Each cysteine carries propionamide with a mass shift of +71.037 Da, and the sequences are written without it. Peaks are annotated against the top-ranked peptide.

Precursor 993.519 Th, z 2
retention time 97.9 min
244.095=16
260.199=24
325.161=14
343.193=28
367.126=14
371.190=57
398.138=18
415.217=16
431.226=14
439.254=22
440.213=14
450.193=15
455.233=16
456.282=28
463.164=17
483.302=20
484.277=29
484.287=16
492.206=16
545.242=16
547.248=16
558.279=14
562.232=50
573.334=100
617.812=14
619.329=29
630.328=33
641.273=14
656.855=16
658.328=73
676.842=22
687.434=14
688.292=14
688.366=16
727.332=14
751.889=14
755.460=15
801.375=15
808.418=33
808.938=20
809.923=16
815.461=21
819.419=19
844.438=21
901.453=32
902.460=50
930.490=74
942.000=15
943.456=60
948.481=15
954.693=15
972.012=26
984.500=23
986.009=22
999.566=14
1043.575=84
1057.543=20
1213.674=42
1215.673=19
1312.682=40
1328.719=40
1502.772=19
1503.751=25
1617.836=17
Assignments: 260.199 (y2), 573.334 (y5), 815.461 (y7), 930.490 (y8), 1043.575 (y9), 1213.674 (y11), 1328.719 (y12), 1502.772 (y13), 751.889 (y13++), 808.418 (y14++), 901.453 (y16++), 371.190 (b4), 484.277 (b5), 658.328 (b6), 943.456 (b9), 456.282 (a5), 630.328 (a6), 984.500 (precursor-H2O++)
Interpretation: ALN(+0.98)ALCDGLIDELNQALK, 95%
Modified residues: deamidation on N3
Calculated monoisotopic mass: 1985.0139 Da
Intensity explained: 47%
Bond coverage: 10 of 17
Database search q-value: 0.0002

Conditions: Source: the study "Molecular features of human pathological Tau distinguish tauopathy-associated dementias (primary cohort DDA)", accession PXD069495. Species: Homo sapiens. Recorded for this sample: material: cerebral cortex; clinical group: chronic traumatic encephalopathy; extract: sarkosyl-insoluble fraction. Digestion: trypsin. The data come from timsTOF Pro.